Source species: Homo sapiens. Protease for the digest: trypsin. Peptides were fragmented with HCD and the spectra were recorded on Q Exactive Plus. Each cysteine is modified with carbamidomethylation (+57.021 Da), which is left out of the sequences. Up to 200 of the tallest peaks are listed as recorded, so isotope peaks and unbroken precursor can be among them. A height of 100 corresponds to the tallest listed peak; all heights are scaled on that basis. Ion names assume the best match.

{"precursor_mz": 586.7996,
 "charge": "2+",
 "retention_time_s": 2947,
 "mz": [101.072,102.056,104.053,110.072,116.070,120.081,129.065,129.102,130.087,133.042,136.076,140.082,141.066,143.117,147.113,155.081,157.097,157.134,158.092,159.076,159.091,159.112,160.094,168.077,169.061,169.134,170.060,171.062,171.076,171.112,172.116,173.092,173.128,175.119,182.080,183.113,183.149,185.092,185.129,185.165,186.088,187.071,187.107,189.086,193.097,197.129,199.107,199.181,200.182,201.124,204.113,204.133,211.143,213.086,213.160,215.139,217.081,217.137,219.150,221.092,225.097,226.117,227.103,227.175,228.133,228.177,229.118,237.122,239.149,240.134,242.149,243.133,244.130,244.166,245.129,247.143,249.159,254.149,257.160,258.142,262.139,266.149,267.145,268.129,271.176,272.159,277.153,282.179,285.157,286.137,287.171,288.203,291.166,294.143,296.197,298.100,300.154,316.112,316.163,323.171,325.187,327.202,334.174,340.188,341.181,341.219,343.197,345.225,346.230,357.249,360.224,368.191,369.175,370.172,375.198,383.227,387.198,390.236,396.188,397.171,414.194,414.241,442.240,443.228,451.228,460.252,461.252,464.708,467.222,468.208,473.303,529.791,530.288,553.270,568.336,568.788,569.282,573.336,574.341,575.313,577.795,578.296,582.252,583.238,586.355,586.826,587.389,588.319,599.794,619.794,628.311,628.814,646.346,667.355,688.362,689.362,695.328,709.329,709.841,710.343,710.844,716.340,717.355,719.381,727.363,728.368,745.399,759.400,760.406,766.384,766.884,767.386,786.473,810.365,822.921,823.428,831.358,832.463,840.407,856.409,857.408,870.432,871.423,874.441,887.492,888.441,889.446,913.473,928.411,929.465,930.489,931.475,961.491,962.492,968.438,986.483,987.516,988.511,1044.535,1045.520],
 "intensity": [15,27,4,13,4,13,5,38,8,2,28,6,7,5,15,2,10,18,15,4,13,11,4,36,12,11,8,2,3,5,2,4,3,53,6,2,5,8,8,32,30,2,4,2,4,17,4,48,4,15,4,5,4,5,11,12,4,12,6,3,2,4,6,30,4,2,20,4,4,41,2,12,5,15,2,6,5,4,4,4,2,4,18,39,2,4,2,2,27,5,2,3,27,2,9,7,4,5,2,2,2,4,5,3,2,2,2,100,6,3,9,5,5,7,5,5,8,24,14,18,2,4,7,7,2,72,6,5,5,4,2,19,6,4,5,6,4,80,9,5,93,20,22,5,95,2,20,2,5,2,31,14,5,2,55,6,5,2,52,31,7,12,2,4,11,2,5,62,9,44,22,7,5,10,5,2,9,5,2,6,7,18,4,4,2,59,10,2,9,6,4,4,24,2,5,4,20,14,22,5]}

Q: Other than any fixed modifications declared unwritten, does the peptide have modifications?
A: Yes. To report: deamidation on N8.

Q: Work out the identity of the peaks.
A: 175.119: y1 +R | 288.203: y2 +L | 345.225: y3 +G | 460.252: y4 +N[Deamidated] | 573.336: y5 +I | 287.171: y5++ | 688.362: y6 +D | 759.400: y7 +A | 888.441: y8 +E | 987.516: y9 +V | 1044.535: y10 +G | 186.088: b2 +QG | 285.157: b3 +V | 271.176: y2-NH3 | 442.240: y4-H2O | 443.228: y4-NH3 | 870.432: y8-H2O | 871.423: y8-NH3 | 168.077: b2-H2O | 169.061: b2-NH3 | 267.145: b3-H2O | 268.129: b3-NH3 | 396.188: b4-H2O | 397.171: b4-NH3 | 467.222: b5-H2O | 468.208: b5-NH3 | 582.252: b6-H2O | 583.238: b6-NH3 | 810.365: b8-H2O | 101.072: a1 | 158.092: a2 | 257.160: a3 | 577.795: prec-H2O++ | 129.102: internal GV-CO | 143.117: internal GL-CO | 157.097: internal GV | 159.076: internal AD-CO | 171.112: internal GL | 187.071: internal AD | 201.124: internal VE-CO | 229.118: internal VE | 286.137: internal GVE | 300.154: internal VEA | 316.112: internal EAD | 102.056: Imm-E | 346.230: y3 13C | 461.252: y4 13C | 574.341: y5 13C | 578.296: prec-H2O++ 13C | 689.362: y6 13C | 760.406: y7 13C | 889.446: y8 13C | 988.511: y9 13C

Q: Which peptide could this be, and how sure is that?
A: QGVEADIN[Deamidated]GLR [near certain]

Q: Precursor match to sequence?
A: Computed m/z 586.7989, giving +1.1 ppm error.

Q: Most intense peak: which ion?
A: The peak at m/z 345.225 is y3: the last 3 residues (GLR), charge 1+.